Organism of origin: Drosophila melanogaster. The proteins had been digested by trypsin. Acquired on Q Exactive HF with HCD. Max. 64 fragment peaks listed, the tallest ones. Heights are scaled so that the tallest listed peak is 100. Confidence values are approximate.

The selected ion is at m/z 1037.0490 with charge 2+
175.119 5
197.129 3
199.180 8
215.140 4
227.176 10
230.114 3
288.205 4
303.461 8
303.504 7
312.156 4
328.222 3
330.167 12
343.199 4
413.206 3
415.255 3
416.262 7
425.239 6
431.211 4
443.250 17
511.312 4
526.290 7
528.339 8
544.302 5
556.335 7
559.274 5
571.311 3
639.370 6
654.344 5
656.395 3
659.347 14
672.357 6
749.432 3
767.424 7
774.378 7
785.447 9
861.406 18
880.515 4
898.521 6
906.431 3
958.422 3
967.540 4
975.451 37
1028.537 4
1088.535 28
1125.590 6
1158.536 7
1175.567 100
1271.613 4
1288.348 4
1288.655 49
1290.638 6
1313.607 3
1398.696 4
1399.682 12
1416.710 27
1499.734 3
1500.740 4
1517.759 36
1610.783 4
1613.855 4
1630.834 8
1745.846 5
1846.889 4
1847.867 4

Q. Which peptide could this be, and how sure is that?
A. LLTDLTQLSLNSDNEQLR (very high, 99%)

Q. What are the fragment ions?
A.
mz,ion
175.119,y1
197.129,internal-LT-H2O
199.180,a2
215.140,internal-LT
227.176,b2
230.114,internal-TQ
288.205,y2
312.156,internal-LTD-H2O
328.222,b3
330.167,internal-LTD
343.199,internal-LTQ
415.255,a4
416.262,y3
425.239,b4-H2O
431.211,internal-TDLT
443.250,b4
528.339,a5
556.335,b5
639.370,b6-H2O
659.347,y5
767.424,b7-H2O
774.378,y6
785.447,b7
861.406,y7
880.515,b8-H2O
898.521,b8
958.422,y8-NH3
967.540,b9-H2O
975.451,y8
1028.537,precursor-NH3^2
1088.535,y9
1158.536,y10-NH3
1175.567,y10
1271.613,y11-NH3
1288.655,y11
1398.696,y12-H2O
1399.682,y12-NH3
1416.710,y12
1499.734,y13-H2O
1500.740,y13-NH3
1517.759,y13
1630.834,y14

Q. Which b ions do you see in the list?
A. b2, b3, b4, b5, b7 and b8.